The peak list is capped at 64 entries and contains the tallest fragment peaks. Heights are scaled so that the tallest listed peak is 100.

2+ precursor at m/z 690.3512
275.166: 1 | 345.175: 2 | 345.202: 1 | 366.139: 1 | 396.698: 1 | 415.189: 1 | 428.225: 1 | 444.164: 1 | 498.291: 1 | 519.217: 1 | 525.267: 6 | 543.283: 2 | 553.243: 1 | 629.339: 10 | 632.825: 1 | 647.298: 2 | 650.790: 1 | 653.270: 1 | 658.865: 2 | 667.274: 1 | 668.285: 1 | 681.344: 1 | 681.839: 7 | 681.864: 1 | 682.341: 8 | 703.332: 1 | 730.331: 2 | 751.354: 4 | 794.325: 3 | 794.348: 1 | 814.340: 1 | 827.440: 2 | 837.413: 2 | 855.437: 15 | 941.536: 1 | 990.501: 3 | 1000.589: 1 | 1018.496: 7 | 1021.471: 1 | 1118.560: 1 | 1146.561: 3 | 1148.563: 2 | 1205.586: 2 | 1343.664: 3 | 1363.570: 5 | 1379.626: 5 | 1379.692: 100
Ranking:
1. RIVEMPEYQSK (45%)
2. RLVEMPEYQSK (45%)
Observed mass: 1378.688 Da
Assignments under the best match: y3-NH3 (345.175); b7++ (428.225); y4 (525.267); b5 (629.339); prec-H2O++ (681.344); prec-NH3++ (681.839); prec-NH3++ 13C (682.341); y6 (751.354); a7 (827.440); b7-H2O (837.413); b7 (855.437); a8 (990.501); b8 (1018.496); a9 (1118.560); b9 (1146.561); y10-H2O (1205.586); prec (1379.692)

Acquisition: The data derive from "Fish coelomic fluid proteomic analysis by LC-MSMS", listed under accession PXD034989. Digestion enzyme: trypsin. Run on timsTOF Pro.